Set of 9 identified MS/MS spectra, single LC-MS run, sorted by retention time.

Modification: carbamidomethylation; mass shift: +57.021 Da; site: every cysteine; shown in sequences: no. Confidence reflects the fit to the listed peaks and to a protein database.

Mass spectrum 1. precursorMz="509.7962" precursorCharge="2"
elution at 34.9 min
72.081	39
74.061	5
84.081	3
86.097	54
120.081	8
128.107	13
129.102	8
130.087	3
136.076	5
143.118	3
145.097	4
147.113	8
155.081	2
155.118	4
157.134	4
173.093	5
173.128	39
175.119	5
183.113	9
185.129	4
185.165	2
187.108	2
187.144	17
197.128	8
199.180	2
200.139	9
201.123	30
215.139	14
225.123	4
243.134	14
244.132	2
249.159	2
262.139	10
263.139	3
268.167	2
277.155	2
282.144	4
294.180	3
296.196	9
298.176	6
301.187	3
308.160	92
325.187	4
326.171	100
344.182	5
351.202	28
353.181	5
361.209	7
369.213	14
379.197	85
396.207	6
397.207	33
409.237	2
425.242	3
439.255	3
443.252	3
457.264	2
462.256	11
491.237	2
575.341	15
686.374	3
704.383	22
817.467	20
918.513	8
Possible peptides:
* VTIEITVDK via the M+1 peak 99%
Annotated peaks: 86.097 imm(L/I), 72.081 imm(V), 173.128 a2, 201.123 b2, 704.383 y6, 817.467 y7, 575.341 y5, 462.256 y4, 262.139 y2, 183.113 b2-H2O, 296.196 b3-H2O, 147.113 y1, 918.513 y8, 129.102 y1-H2O, 361.209 y3, 74.061 imm(T), 344.182 y3-NH3, 425.242 b4-H2O, 130.087 y1-NH3, 84.081 imm(K-NH3), 686.374 y6-H2O, 443.252 b4, 409.237 y7^2, 457.264 TIEI internal, 244.132 y2-H2O

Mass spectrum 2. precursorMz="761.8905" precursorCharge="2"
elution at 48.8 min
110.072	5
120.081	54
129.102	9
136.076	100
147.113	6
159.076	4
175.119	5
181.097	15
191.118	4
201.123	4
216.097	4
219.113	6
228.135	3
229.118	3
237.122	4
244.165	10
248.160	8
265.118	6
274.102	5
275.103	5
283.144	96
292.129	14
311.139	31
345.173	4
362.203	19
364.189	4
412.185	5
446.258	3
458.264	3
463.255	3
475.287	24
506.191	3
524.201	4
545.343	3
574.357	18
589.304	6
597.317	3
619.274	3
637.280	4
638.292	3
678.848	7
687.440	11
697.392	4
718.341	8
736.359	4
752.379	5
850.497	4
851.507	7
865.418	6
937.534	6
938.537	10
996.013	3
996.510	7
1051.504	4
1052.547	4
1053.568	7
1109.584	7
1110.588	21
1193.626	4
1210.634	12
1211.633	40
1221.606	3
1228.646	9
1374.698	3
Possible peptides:
* FYTGDSYIVLNTK via the M+2 peak 99%
Annotated peaks: 136.076 imm(Y), 283.144 a2, 120.081 imm(F), 1211.633 y11 isotope, 311.139 b2, 475.287 y4, 1110.588 y10 isotope, 362.203 y3, 574.357 y5, 1210.634 y11, 687.440 y6, 938.537 y8 isotope, 129.102 y1-H2O, 248.160 y2, 851.507 y7 isotope, 1109.584 y10, 937.534 y8, 147.113 y1, 265.118 YT internal, 412.185 b3, 274.102 TGD internal, 345.173 y3-NH3, 159.076 TG internal, 850.497 y7, 216.097 NT internal, 237.122 YT-CO internal, 364.189 SYI internal, 463.255 SYIV internal, 228.135 LN internal, 458.264 y4-NH3

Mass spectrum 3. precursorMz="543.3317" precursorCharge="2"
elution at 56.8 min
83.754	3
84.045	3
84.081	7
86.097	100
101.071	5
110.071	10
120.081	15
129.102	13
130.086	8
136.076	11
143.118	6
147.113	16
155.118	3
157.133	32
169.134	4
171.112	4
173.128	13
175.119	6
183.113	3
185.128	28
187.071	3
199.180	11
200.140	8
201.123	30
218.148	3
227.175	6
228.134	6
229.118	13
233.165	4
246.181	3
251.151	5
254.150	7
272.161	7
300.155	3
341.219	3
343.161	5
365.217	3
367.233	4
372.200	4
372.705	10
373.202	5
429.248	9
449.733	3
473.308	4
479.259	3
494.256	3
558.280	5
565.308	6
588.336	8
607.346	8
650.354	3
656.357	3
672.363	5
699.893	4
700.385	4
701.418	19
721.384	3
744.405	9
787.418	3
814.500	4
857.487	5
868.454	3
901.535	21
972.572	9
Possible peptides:
* IASILN(deam)NLVK 95%
Annotated peaks: 86.097 imm(L/I), 157.133 a2, 201.123 SI internal, 185.128 b2, 901.535 y8, 701.418 y6, 147.113 y1, 129.102 y1-H2O, 173.128 SI-CO internal, 229.118 LN(deam) internal, 199.180 IL-CO internal, 972.572 y9, 200.140 NL-CO internal, 130.086 y1-NH3, 588.336 y5, 254.150 b3-H2O, 84.081 imm(K-NH3), 272.161 b3, 228.134 NL internal, 227.175 IL internal, 343.161 LN(deam)N internal, 473.308 y4, 367.233 b4-H2O, 814.500 y7, 246.181 y2, 183.113 SI-H2O internal

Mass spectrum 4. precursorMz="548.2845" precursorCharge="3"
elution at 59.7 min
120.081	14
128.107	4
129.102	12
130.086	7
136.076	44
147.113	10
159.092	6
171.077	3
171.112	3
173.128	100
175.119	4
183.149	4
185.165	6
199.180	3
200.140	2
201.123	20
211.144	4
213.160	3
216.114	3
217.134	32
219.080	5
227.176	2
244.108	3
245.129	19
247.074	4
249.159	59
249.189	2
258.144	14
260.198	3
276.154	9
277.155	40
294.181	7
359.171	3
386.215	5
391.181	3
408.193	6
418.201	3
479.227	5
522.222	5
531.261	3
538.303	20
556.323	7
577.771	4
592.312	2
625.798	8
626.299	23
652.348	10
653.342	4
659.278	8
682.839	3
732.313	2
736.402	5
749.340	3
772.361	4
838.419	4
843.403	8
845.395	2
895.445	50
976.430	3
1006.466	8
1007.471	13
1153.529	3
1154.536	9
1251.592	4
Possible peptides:
* IYIPFYALHMDEK via the M+3 peak 90%
Annotated peaks: 249.159 a2, 136.076 imm(Y), 277.155 b2, 626.299 y10^2 isotope, 120.081 imm(F), 258.144 y2-H2O, 1007.471 y8 isotope, 129.102 y1-H2O, 147.113 y1, 1154.536 y9 isotope, 276.154 y2, 843.403 y7, 1006.466 y8, 625.798 y10^2, 659.278 y5, 130.086 y1-NH3, 408.193 PFY internal, 479.227 PFYA internal, 522.222 y4, 772.361 y6, 391.181 y3, 1153.529 y9, 682.839 b11^2, 592.312 PFYAL internal

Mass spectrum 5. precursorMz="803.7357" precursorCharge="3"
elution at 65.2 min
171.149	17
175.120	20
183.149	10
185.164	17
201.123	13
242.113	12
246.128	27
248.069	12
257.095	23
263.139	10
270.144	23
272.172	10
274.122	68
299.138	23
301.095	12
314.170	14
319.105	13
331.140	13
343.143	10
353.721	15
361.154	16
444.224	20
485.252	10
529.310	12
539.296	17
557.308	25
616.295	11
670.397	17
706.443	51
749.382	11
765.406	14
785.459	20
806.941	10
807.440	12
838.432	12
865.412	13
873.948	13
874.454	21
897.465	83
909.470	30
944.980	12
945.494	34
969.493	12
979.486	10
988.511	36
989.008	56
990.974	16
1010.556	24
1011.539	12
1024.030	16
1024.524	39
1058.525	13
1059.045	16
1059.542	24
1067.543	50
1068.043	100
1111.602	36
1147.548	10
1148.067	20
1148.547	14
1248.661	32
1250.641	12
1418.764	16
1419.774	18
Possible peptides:
* ICSASAAAEQGLHTLPALMYFR via the M+2 peak 99%
Annotated peaks: 1068.043 y20^2 isotope, 897.465 y7, 274.122 b2, 989.008 y18^2 isotope, 1067.543 y20^2, 1024.524 y19^2 isotope, 988.511 y18^2, 1111.602 y9, 1248.661 y10, 909.470 y16^2, 246.128 a2, 1010.556 y8, 1059.542 y20-NH3^2 isotope, 874.454 y15^2 isotope, 175.120 y1, 1419.774 y12 isotope, 1024.030 y19^2, 1418.764 y12, 1059.045 y20-NH3^2, 361.154 b3, 765.406 y13-NH3^2, 319.105 CSA internal, 1058.525 y20-H2O^2, 873.948 y15^2, 944.980 y17^2, 301.095 CSA-H2O internal, 248.069 CS internal, 838.432 y14^2, 616.295 y4, 343.143 b3-H2O, 1147.548 y21^2, 485.252 y3, 979.486 y18-H2O^2

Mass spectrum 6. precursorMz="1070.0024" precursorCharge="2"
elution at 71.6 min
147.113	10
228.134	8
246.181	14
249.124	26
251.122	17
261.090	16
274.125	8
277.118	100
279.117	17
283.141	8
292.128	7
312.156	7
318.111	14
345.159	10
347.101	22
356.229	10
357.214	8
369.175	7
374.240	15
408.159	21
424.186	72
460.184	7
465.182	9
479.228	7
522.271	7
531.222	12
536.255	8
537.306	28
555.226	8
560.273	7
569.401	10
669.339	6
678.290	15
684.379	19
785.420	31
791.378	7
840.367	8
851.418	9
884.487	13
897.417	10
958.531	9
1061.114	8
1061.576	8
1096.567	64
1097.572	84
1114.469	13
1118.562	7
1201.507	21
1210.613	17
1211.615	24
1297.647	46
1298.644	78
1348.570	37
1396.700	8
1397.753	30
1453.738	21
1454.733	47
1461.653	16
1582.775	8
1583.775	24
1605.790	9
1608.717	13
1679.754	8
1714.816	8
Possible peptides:
* FEFMEGVSNPDVTFYQVK via the M+2 peak 99%
Annotated peaks: 277.118 b2, 1097.572 y9 isotope, 1298.644 y11 isotope, 424.186 b3, 1096.567 y9, 1454.733 y13 isotope, 1297.647 y11, 785.420 y6, 537.306 y4, 249.124 a2, 1211.615 y10 isotope, 1583.775 y14 isotope, 408.159 EFM internal, 1453.738 y13, 684.379 y5, 279.117 FM internal, 1210.613 y10, 251.122 FM-CO internal, 261.090 ME internal, 374.240 y3, 318.111 MEG internal, 246.181 y2, 884.487 y7, 147.113 y1, 356.229 y3-H2O, 465.182 FMEG internal, 357.214 y3-NH3, 228.134 QV internal, 840.367 b7, 555.226 b4, 1582.775 y14, 1396.700 y12, 312.156 PDV internal, 292.128 YQ internal, 560.273 PDVTF internal

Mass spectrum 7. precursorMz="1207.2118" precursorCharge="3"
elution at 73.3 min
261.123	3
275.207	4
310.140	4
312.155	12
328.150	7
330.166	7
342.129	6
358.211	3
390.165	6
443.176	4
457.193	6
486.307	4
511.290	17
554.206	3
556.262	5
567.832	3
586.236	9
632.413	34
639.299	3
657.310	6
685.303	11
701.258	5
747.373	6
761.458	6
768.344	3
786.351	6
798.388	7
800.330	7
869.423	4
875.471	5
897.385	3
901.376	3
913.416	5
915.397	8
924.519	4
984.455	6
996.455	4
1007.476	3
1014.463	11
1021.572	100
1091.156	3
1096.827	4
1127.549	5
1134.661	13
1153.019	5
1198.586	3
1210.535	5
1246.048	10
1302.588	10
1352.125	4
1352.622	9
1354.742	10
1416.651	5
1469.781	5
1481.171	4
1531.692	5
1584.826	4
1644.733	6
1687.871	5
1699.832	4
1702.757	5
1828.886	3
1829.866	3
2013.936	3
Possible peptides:
* LTDPETEEVLADCMGQEDDDGYIPYEPFLKK via the M+2 peak 99%
Annotated peaks: 1021.572 y8, 632.413 y5, 511.290 y8^2, 1134.661 y9, 312.155 b3-H2O, 1014.463 b9, 685.303 PETEEV internal, 1302.588 y22^2, 1246.048 y21^2, 1354.742 y11, 586.236 PETEE internal, 1352.622 y23^2 isotope, 915.397 b8, 328.150 PET internal, 330.166 b3, 390.165 PYE internal, 761.458 y6, 657.310 b6, 747.373 PYEPFL internal, 786.351 b7, 457.193 PETE internal, 342.129 DPE internal, 1644.733 y28^2, 1210.535 y20^2, 1469.781 y12, 556.262 b5, 1127.549 b10, 1416.651 y24^2, 1531.692 y26^2, 1153.019 y19^2, 443.176 TDPE internal, 1352.125 y23^2, 275.207 y2, 1699.832 y14, 310.140 PET-H2O internal, 486.307 PFLK internal, 996.455 b9-H2O, 1481.171 y25^2, 1096.827 y28^3, 924.519 y7, 768.344 b7-H2O, 1007.476 y17^2, 567.832 y9^2, 1828.886 y15, 358.211 PFL internal, 897.385 b8-H2O, 639.299 b6-H2O, 2013.936 y17, 1198.586 b11, 261.123 PY internal

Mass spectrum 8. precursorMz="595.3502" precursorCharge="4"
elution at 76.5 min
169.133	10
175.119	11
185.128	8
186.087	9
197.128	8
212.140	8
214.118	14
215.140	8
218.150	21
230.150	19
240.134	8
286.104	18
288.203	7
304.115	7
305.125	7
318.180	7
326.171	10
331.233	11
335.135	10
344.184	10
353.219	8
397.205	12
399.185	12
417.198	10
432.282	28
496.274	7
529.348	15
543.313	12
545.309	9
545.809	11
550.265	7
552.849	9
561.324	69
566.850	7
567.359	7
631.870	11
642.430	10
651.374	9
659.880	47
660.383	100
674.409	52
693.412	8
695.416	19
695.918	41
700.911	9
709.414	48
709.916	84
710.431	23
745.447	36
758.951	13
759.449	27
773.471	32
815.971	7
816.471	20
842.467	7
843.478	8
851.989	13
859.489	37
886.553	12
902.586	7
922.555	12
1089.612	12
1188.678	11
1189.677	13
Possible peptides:
* KTPVFVLHPIEGVVNALETLAK via the M+3 peak 99%
Annotated peaks: 660.383 b12^2 isotope, 709.916 b13^2 isotope, 561.324 y5, 674.409 y6, 709.414 b13^2, 659.880 b12^2, 859.489 y8, 745.447 y7, 432.282 y4, 759.449 b14^2 isotope, 218.150 y2, 816.471 b15^2 isotope, 230.150 b2, 758.951 b14^2, 397.205 PIEG internal, 922.555 b8, 543.313 y5-H2O, 331.233 y3, 344.184 LET internal, 326.171 LET-H2O internal, 693.412 PVFVLH internal, 843.478 y16-H2O^2, 212.140 b2-H2O, 842.467 y8-NH3, 496.274 PIEGV internal, 566.850 b10^2, 815.971 b15^2

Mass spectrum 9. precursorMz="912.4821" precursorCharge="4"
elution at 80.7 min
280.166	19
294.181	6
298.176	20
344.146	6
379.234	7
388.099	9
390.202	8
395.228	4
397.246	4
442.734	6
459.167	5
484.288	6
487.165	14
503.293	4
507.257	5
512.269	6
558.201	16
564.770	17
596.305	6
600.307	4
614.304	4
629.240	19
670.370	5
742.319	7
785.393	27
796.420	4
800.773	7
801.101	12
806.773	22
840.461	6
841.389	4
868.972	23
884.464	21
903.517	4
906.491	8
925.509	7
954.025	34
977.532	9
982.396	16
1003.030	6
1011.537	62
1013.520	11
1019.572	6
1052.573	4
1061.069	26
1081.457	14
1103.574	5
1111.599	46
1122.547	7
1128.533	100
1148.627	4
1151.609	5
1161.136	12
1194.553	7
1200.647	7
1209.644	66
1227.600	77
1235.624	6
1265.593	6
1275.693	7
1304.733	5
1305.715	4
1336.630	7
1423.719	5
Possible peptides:
* VRIDWDVEDVPVTVN(deam)GLGFIDRPLAATVSNTFK via the M+2 peak 90%
Annotated peaks: 1128.533 b9, 1227.600 b10, 1209.644 y23^2, 1011.537 y19^2, 1111.599 y21^2, 954.025 y18^2, 785.393 b6, 1061.069 y20^2, 868.972 y16^2, 806.773 y23^3, 884.464 b7, 298.176 PVT internal, 280.166 PVT-H2O internal, 564.770 b9^2, 1161.136 y22^2, 390.202 y7-NH3^2, 925.509 y17^2, 1200.647 y23-H2O^2, 596.305 y5, 512.269 PVTVN(deam) internal, 484.288 b4, 344.146 DVE internal, 442.734 b7^2, 1003.030 y19-NH3^2, 294.181 y2, 840.461 y15^2, 1304.733 y12, 1423.719 b12, 670.370 b5, 507.257 b8^2, 397.246 VPVT internal, 1148.627 y11, 796.420 y7, 395.228 y3, 614.304 b10^2

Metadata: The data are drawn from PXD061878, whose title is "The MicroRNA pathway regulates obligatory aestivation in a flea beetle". The specimen is from Psylliodes chrysocephalus. Enzymatic digestion was performed using trypsin. Instrument used: Q Exactive. Fragmentation used: HCD.